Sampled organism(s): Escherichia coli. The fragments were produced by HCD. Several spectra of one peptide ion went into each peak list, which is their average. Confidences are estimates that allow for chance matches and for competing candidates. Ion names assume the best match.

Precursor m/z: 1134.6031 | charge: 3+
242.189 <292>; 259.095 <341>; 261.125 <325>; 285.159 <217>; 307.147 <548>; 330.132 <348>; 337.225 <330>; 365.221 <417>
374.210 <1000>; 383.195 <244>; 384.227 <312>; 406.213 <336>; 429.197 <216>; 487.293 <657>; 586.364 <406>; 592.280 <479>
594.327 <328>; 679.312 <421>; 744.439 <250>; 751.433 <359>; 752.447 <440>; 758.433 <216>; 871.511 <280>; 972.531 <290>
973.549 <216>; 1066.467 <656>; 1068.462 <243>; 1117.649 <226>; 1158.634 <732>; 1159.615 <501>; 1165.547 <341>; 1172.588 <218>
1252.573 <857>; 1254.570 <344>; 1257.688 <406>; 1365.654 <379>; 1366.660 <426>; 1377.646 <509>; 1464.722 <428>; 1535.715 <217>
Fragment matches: 307.147 -> y2 +C(cam)K, 406.213 -> y3 +V, 592.280 -> y5 +GE, 679.312 -> y6 +S, 1066.467 -> y9 +C(cam)NL, 1165.547 -> y10 +V, 1252.573 -> y11 +S, 1365.654 -> y12 +I, 1464.722 -> y13 +V, 242.189 -> b2 +LK, 1366.660 -> y12 isotope
Hits:
  LKLPPTLFIATLEEELEVISVC(cam)NLSGEVC(cam)K (prob. 0.90)
Formula: C152H253N35O48S2; Taxon: Escherichia coli; Residues whose order the peaks leave open: L1-K2, L3-E17, C22-L24, G26-E27, C29-K30